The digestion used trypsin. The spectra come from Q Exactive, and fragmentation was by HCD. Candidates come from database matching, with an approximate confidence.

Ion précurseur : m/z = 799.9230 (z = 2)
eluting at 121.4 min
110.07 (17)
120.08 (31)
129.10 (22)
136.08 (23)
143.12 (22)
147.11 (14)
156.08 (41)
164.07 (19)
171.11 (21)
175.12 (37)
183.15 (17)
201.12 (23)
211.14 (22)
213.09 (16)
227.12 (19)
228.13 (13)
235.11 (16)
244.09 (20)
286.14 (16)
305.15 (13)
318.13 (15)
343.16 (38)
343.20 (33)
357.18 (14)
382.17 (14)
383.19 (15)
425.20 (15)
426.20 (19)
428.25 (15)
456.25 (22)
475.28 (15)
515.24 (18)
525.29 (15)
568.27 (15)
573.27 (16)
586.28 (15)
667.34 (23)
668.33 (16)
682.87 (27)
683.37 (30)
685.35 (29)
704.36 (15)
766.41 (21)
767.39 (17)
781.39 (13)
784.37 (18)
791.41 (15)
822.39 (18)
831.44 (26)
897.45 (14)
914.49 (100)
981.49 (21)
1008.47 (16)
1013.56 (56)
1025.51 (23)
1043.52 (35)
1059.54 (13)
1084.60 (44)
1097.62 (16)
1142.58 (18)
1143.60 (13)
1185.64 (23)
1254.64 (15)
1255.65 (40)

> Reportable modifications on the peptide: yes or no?
Negative.

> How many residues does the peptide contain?
The peptide is 16 residues long.

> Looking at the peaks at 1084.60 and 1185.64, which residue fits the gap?
The peaks are 101.04 apart, matching threonine (T) with residue mass 101.05.

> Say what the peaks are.
* 129.10 = y1-H2O
* 143.12 = a2
* 147.11 = y1
* 171.11 = b2
* 286.14 = b3
* 357.18 = LDQ internal
* 475.28 = y4
* 515.24 = b5
* 568.27 = b6-H2O
* 586.28 = b6
* 667.34 = b7-H2O
* 668.33 = b7-NH3
* 685.35 = b7
* 704.36 = y7
* 784.37 = y8-NH3
* 791.41 = precursor-NH3 2+
* 897.45 = y9-NH3
* 914.49 = y9
* 1013.56 = y10
* 1084.60 = y11
* 1185.64 = y12

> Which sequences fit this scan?
1) GLDQTAVLPGGDSQLK, confident, 99%

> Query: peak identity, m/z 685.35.
You are looking at b7 at m/z 685.35, which corresponds to the first 7 residues (GLDQTAV), charge 1+.